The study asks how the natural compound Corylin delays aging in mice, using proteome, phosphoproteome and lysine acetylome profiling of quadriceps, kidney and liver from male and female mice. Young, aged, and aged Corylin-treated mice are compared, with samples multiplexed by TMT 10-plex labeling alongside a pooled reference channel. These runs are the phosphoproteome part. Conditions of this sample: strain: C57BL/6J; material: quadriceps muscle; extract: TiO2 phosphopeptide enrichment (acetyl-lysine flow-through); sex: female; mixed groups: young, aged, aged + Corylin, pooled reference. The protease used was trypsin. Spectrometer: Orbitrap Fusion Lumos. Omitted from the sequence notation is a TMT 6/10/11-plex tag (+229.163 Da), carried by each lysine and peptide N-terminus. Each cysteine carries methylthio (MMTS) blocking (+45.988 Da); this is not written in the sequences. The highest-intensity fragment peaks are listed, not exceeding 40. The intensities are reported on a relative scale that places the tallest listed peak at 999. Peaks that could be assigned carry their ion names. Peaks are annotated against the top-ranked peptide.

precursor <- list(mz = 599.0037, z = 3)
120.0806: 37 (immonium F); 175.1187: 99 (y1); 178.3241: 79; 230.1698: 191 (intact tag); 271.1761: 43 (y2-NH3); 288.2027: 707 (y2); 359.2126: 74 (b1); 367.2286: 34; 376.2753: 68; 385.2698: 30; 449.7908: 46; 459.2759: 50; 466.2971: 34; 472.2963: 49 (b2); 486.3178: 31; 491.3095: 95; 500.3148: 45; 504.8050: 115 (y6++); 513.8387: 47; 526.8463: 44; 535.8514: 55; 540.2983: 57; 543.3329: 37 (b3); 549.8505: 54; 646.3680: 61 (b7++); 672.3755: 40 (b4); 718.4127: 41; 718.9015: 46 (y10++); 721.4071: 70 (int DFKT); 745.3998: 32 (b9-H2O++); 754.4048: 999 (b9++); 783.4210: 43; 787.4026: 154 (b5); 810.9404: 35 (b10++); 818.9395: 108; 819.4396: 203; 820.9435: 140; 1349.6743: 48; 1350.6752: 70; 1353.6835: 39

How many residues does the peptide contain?
Residue count: 11.

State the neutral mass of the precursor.
1793.989 Da, obtained as 3 × (m/z − 1.00728).

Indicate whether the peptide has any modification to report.
Yes. Present: deamidation on Q4.

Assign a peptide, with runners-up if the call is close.
EIAQ[Deamidated]DFKTDLR
Estimated confidence: 99%
Also possible: none

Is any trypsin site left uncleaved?
1, C-terminal to K7.